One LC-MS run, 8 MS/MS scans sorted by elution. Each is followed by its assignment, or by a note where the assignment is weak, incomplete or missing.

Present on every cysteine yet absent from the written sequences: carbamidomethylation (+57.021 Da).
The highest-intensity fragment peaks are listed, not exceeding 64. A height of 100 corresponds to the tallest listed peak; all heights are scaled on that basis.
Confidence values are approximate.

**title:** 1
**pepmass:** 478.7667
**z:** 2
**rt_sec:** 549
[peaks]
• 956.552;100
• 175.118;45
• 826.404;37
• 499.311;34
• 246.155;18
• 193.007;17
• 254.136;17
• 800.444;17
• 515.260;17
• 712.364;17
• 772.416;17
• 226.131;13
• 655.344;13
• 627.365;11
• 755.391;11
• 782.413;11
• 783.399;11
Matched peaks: 175.118 [y1], 499.311 [y4], 755.391 [y7-NH3], 772.416 [y7], 782.413 [b8], 826.404 [y8-NH3]
Best match: LAGSEPARR
How sure: 0.90
Modifications: none | Precursor mass error: -1.1 ppm | Bonds covered: 3 of 8 | Precursor neutral mass: 955.519 Da

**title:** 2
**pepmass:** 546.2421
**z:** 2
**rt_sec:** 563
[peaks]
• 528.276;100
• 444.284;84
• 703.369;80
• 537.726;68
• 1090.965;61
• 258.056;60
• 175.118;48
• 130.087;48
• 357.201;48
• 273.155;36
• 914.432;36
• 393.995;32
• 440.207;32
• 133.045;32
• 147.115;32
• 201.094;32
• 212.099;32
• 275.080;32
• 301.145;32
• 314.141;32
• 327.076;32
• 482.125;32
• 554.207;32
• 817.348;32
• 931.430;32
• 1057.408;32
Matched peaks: 130.087 [y1-NH3], 133.045 [a1], 147.115 [y1], 258.056 [b2-NH3], 275.080 [b2], 314.141 [internal-DPT], 444.284 [y4], 537.726 [parent-NH3++], 703.369 [y7], 914.432 [y9-NH3], 931.430 [y9]
Best match: CNNGSDPTVK
How sure: 0.95
Modifications: only the fixed ones | Precursor mass error: -1.5 ppm | Bonds covered: 5 of 9 | Precursor neutral mass: 1090.470 Da

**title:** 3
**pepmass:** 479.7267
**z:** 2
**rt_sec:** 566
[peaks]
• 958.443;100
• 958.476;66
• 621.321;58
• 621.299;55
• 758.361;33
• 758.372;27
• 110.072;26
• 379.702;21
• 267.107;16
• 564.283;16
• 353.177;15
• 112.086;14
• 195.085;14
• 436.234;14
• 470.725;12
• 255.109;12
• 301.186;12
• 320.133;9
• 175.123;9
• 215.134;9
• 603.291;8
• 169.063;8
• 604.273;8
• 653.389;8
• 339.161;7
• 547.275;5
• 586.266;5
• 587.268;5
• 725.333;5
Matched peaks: 110.072 [immonium H], 112.086 [immonium R-NH3], 175.123 [y1], 320.133 [b3-H2O], 379.702 [y6++], 436.234 [y3], 470.725 [parent-H2O++], 547.275 [y4-NH3], 564.283 [y4], 604.273 [y5-NH3], 621.321 [y5], 758.372 [y6]
Best match: AEHGQFNR
How sure: 0.95
Modifications: none | Precursor mass error: -2.9 ppm | Bonds covered: 5 of 7 | Precursor neutral mass: 957.439 Da

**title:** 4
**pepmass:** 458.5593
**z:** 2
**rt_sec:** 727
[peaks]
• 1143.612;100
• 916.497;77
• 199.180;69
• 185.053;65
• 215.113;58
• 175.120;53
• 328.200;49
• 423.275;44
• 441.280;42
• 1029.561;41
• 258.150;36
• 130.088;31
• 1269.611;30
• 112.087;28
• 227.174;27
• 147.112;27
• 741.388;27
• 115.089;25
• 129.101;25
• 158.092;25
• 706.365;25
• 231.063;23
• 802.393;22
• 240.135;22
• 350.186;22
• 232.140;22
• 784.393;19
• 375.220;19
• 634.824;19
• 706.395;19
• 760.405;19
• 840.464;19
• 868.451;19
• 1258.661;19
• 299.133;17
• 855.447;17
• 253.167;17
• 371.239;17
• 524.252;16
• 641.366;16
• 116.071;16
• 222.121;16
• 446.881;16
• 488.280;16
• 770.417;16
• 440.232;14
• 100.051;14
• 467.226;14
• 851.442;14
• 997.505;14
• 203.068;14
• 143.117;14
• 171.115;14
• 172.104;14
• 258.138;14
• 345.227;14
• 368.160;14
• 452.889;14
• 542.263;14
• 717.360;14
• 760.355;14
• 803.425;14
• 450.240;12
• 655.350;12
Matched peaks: nothing assigned
Best match: unidentified
Precursor neutral mass: 915.104 Da

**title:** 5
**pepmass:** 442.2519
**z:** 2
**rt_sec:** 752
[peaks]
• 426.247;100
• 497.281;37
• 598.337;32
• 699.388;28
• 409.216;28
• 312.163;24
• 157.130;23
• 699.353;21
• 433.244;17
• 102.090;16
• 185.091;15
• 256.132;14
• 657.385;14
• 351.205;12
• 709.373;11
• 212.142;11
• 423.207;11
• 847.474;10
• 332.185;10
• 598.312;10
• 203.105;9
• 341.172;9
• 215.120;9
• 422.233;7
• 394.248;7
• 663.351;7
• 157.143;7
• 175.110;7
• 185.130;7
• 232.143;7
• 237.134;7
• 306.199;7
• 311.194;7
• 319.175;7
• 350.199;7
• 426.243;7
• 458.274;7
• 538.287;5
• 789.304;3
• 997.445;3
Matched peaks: 157.130 [a2], 175.110 [internal-TT-CO], 185.091 [internal-TT-H2O], 185.130 [b2], 203.105 [internal-TT], 215.120 [y2-NH3], 232.143 [y2], 312.163 [y3-NH3], 350.199 [y7++], 409.216 [y4-NH3], 426.247 [y4], 433.244 [parent-H2O++], 458.274 [b5], 497.281 [y5], 598.337 [y6], 699.388 [y7]
Best match: ALTTAPPRG
How sure: 0.85
Modifications: none | Precursor mass error: -3.5 ppm | Bonds covered: 5 of 8 | Precursor neutral mass: 882.489 Da

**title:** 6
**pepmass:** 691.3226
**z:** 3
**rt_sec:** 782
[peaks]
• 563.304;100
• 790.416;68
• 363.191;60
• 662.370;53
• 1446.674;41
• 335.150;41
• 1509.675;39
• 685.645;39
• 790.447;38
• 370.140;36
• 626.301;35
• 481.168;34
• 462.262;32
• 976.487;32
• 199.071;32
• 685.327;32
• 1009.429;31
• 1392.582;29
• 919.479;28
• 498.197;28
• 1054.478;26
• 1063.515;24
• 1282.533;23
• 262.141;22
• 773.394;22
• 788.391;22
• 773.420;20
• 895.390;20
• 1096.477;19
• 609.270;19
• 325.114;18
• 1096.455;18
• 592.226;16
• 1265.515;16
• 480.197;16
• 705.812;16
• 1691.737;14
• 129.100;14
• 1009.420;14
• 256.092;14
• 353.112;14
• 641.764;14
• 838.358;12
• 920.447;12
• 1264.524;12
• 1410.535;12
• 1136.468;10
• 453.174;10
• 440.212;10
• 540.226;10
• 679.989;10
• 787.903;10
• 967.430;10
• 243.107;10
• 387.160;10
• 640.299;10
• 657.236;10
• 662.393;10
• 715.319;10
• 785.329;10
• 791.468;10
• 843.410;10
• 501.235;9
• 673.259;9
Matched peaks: nothing assigned
Best match: unassigned
Precursor neutral mass: 2070.946 Da

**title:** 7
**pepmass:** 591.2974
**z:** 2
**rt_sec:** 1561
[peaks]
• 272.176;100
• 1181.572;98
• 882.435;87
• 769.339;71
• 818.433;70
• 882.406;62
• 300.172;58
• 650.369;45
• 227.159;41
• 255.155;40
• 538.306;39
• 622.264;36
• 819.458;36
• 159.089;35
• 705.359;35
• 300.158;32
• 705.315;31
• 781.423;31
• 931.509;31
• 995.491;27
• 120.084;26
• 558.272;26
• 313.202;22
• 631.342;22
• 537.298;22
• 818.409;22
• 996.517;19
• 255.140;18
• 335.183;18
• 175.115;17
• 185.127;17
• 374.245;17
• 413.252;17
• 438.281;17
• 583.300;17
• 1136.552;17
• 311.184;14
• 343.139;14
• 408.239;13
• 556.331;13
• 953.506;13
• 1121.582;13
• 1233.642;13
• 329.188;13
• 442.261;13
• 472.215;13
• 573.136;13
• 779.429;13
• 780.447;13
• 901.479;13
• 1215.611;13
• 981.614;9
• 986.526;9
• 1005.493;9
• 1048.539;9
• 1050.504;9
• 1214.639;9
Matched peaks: 159.089 [a1], 175.115 [y1], 272.176 [a2], 300.172 [b2], 374.245 [internal-LLF], 413.252 [b3], 558.272 [y4-CH4SO], 622.264 [y4], 769.339 [y5], 818.433 [y6-CH4SO], 882.435 [y6], 931.509 [y7-CH4SO], 995.491 [y7], 1181.572 [parent]
Best match: WLLFNWM[+15.9949]R
How sure: 0.90
Modifications: oxidation on M7 | Precursor mass error: -4.2 ppm | Bonds covered: 5 of 7 | Precursor neutral mass: 1180.580 Da

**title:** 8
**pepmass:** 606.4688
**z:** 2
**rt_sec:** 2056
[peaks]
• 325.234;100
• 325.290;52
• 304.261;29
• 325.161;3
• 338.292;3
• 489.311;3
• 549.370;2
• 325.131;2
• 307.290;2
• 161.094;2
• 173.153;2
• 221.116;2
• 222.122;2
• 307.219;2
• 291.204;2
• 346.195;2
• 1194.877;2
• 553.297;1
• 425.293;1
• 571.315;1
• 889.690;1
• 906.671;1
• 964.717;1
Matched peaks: nothing assigned
Best match: no peptide assigned
Precursor neutral mass: 1210.923 Da

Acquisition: The study checks expression of a recombinant fusion protein (MPB70 C-terminal region with the SARS-CoV-2 spike receptor-binding domain) in Mycobacterium bovis BCG. Culture filtrate and cell lysate of parental BCG and recombinant BCG 70C-RBD were separated by SDS-PAGE, and bands near 40 and 60 kDa were analysed by LC-MS/MS. Sample conditions: organism: Mycobacterium bovis BCG; medium: Sauton medium; extract: SDS-PAGE gel band, in-gel trypsin digest. Cleavage enzyme: trypsin. Instrument: TripleTOF 5600.